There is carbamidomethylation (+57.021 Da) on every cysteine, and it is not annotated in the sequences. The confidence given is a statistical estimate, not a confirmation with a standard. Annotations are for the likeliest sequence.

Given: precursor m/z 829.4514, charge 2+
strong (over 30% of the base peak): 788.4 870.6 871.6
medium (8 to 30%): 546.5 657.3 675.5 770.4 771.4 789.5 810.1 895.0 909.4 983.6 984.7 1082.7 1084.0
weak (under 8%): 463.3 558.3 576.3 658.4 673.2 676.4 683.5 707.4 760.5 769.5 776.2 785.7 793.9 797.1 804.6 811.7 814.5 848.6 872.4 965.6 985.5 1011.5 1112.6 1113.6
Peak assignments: no assignments
Call: no reliable match

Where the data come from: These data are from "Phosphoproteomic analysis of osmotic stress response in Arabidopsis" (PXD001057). Source species: Arabidopsis thaliana. Conditions of this sample: strain: Columbia-0; genotype: wild type; time: 10 d growth, 5 min treatment; medium: modified Murashige and Skoog liquid medium with 1% sucrose; extract: soluble fraction, phosphopeptides enriched by TiO2; fraction: SCX fraction 7. The instrument was LTQ Orbitrap. The fragment scans are low resolution (about ±0.5 m/z).